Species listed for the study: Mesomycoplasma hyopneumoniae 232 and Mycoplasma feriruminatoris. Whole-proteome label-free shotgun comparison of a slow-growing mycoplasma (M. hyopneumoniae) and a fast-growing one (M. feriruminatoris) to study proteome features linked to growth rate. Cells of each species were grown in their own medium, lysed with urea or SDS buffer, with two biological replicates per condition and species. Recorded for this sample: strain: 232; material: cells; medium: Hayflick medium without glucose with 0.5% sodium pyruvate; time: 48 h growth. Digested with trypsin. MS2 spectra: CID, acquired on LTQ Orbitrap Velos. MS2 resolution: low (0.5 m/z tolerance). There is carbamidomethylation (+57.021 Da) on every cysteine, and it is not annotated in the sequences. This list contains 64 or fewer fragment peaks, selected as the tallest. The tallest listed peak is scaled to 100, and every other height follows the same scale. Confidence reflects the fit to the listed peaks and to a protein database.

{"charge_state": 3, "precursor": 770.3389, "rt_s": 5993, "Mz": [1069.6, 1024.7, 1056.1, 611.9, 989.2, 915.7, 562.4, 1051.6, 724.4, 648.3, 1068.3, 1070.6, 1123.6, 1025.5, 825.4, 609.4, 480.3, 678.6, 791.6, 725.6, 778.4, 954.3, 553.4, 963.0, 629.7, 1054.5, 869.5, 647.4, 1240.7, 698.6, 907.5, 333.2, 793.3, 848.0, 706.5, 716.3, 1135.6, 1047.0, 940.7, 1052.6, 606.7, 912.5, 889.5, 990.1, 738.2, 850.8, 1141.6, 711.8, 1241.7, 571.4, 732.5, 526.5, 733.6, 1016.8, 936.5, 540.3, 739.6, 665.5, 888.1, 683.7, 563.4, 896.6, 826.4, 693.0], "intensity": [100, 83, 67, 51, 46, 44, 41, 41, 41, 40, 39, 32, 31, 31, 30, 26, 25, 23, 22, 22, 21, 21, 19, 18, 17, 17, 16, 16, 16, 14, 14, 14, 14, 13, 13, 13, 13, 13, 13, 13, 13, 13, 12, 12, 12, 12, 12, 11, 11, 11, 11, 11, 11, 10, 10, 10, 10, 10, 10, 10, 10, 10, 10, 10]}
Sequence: QAGFNFIEM(+15.99)SVDETDEFASR
Chance of being right: 0.99
Precursor error: -0.2 ppm | Bond coverage: 15 of 19 | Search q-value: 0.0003 | From protein: L-ribulose-5-phosphate 3-epimerase (sgaU, Q600L5) | Residues: 47-66 | Precursor neutral mass: 2307.995 Da
Matched peaks: 333.2 -> y3, 480.3 -> y4, 562.4 -> b10-H2O(2+), 571.4 -> b10(2+), 609.4 -> y5, 611.9 -> b11-H2O(2+), 647.4 -> b6-H2O, 648.3 -> b6-NH3, 665.5 -> b6, 678.6 -> b12(2+), 724.4 -> y6, 778.4 -> b7, 793.3 -> b14(2+), 825.4 -> y7, 826.4 -> y7+i, 850.8 -> b15(2+), 889.5 -> b8-H2O, 896.6 -> y15(2+), 907.5 -> b8, 915.7 -> b16(2+), 954.3 -> y8, 989.2 -> b17(2+), 1024.7 -> b18(2+), 1054.5 -> b9, 1068.3 -> b19(2+), 1069.6 -> y9, 1070.6 -> y9+i, 1141.6 -> b10, 1240.7 -> b11, 1241.7 -> b11+i